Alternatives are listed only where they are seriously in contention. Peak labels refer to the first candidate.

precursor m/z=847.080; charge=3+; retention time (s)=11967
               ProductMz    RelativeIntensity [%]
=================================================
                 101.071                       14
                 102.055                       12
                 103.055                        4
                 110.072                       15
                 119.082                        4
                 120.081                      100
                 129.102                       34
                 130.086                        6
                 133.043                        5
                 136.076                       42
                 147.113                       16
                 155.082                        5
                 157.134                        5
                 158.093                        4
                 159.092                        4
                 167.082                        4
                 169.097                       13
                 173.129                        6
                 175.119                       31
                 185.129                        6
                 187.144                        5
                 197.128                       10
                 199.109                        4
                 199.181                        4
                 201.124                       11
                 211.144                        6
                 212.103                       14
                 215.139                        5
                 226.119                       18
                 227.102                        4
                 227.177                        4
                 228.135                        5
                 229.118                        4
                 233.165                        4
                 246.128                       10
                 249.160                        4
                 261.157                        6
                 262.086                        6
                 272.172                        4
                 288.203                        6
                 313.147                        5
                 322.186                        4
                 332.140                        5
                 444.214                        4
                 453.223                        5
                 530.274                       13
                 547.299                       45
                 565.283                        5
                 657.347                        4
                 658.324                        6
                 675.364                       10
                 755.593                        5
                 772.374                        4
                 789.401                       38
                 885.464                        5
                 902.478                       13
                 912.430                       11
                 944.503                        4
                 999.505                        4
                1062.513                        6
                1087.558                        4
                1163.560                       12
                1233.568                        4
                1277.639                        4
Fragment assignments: [(175.119, "y1 +R"), (322.186, "y2 +F"), (547.299, "y4 +PQ"), (675.364, "y5 +Q"), (789.401, "y6 +N"), (902.478, "y7 +I"), (1062.513, "y8 +C(+57.02)"), (1163.560, "y9 +T"), (158.093, "y1-NH3"), (530.274, "y4-NH3"), (658.324, "y5-NH3"), (772.374, "y6-NH3"), (885.464, "y7-NH3"), (912.430, "b8-H2O"), (102.055, "a1"), (187.144, "int LT-CO"), (197.128, "int LT-H2O"), (212.103, "int PN"), (215.139, "int LT"), (226.119, "int QP"), (228.135, "int IN"), (233.165, "int FL-CO"), (261.157, "int FL"), (262.086, "int TC(+57.02)"), (101.071, "immonium Q"), (120.081, "immonium F"), (133.043, "immonium C(cam)"), (159.092, "immonium W")]
Proposed peptide: Q(+0.98)AFPNTNRWFLTC(+57.02)INQPQFR
Confidence: 30%
Runners-up: QAFPNTN(+0.98)RWFLTC(+57.02)INQPQFR, probability 30%; QAFPN(+0.98)TNRWFLTC(+57.02)INQPQFR, probability 20%
Same sequence; the site is what is uncertain.
Source protein: Elongation factor 1-gamma (EEF1G, P26641) | Protein's organism: Homo sapiens

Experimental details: organism=Homo sapiens. Conditions of this sample: strain: primary human umbilical vein endothelial cells (HUVEC); material: cells; extract: nuclear protein fraction; treatment: untreated control; method: Q Exactive, data-dependent label-free. Peptides were produced with trypsin as the protease. The experiment used HCD for fragmentation.